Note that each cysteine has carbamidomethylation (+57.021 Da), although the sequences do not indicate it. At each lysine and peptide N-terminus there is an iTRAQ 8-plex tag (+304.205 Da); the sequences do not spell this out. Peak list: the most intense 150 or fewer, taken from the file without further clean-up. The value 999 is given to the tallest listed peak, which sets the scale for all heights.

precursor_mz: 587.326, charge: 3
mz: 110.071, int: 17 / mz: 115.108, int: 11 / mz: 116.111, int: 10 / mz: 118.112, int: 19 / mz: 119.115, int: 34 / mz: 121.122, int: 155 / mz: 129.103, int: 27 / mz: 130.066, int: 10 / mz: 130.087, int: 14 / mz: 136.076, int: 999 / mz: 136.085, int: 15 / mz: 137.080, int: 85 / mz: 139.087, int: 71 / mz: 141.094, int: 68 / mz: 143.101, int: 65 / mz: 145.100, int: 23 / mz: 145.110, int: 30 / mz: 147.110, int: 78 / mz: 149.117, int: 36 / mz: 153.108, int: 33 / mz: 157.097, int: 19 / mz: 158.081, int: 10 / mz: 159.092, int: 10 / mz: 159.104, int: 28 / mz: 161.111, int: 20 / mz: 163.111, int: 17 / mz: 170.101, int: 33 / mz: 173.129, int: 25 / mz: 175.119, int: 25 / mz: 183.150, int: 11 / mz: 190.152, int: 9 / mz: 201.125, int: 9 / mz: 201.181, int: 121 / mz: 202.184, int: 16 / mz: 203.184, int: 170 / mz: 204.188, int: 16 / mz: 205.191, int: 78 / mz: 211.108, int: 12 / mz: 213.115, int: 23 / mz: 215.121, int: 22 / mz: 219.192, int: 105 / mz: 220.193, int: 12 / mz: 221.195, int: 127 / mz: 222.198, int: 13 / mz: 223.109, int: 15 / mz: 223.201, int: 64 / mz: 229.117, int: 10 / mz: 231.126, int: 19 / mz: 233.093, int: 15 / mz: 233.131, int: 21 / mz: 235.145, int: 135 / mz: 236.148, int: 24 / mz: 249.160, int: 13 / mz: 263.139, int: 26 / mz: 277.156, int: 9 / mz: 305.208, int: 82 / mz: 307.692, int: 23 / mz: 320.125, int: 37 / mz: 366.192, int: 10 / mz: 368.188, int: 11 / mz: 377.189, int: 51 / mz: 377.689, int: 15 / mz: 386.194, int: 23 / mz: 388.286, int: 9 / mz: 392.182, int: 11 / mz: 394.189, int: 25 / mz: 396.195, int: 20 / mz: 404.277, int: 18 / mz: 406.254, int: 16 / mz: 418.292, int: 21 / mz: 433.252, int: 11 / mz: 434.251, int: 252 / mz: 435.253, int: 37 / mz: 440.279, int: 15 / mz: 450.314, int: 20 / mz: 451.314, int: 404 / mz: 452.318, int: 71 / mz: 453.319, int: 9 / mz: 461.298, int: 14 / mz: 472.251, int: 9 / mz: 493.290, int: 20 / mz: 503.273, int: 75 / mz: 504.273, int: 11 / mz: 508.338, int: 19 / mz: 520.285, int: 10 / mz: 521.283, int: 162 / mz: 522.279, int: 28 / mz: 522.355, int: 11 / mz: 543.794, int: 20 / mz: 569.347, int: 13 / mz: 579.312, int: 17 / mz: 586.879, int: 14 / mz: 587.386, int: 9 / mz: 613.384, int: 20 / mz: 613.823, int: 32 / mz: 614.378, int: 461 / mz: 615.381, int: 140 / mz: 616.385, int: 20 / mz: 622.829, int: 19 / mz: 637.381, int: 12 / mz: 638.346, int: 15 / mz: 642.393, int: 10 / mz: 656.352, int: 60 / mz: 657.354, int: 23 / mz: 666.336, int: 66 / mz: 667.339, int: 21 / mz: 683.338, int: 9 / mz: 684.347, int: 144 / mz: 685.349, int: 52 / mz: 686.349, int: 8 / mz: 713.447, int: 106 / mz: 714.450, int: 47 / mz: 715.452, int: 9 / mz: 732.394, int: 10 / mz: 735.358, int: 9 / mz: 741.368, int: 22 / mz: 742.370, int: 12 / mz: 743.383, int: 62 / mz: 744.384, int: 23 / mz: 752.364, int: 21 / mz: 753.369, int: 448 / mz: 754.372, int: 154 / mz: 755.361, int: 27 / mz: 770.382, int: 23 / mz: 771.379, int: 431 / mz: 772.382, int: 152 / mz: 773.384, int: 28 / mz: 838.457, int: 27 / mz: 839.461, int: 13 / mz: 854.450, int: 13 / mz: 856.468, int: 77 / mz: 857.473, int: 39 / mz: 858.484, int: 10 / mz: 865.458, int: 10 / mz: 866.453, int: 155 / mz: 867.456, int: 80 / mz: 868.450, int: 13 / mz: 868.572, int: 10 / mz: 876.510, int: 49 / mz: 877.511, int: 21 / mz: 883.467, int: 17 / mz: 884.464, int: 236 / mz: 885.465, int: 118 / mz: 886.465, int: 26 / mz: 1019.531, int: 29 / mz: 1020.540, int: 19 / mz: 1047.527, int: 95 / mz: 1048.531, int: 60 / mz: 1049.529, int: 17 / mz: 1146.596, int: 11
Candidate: ESYSIYVYK
Confidence: 99%
Alternatives: none
Molecular formula: C69[13C]14H126N16[15N]2O23
Matched intensity: 71%
Bonds covered: 8 of 8
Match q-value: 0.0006
Order not fixed by the main ion series: none
Explained peaks: reporter 115.108 | reporter 116.111 | reporter 118.112 | reporter 119.115 | reporter 121.122 | Y immonium 136.076 | Y immonium iso1 137.080 | internal YV-CO 235.145 | internal YV-CO iso1 236.148 | internal YV 263.139 | y(2)(2+) 307.692 | a(1) 406.254 | b(1) 434.251 | b(1) iso1 435.253 | y(1) 451.314 | y(1) iso1 452.318 | y(1) iso2 453.319 | a(2) 493.290 | b(2)-H2O 503.273 | b(2)-H2O iso1 504.273 | b(2) 521.283 | y(2) 614.378 | y(2) iso1 615.381 | y(2) iso2 616.385 | a(3) 656.352 | a(3) iso1 657.354 | b(3)-H2O 666.336 | b(3)-H2O iso1 667.339 | b(3) 684.347 | b(3) iso1 685.349 | b(3) iso2 686.349 | y(3) 713.447 | y(3) iso1 714.450 | y(3) iso2 715.452 | a(4) 743.383 | a(4) iso1 744.384 | b(4)-H2O 753.369 | b(4)-H2O iso1 754.372 | b(4) 771.379 | b(4) iso1 772.382 | b(4) iso2 773.384 | a(5) 856.468 | a(5) iso1 857.473 | a(5) iso2 858.484 | b(5)-H2O 866.453 | b(5)-H2O iso1 867.456 | y(4) 876.510 | y(4) iso1 877.511 | b(5) 884.464 | b(5) iso1 885.465 | b(5) iso2 886.465 | a(6) 1019.531 | a(6) iso1 1020.540 | b(6) 1047.527 | b(6) iso1 1048.531 | b(6) iso2 1049.529 | b(7) 1146.596

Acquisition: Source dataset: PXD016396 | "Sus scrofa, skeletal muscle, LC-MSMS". Organism of origin: Sus scrofa domesticus. Sample details: run type: fraction series; strain: Duroc x Landrace x Large White crossbred; material: longissimus dorsi skeletal muscle; multiplexed diets: control (1.31% lysine), lysine deficiency (0.83% lysine), lysine rescue, pooled reference; fraction: 14. The digesting enzyme was trypsin. Precursors were fragmented using HCD; instrument: Orbitrap Fusion.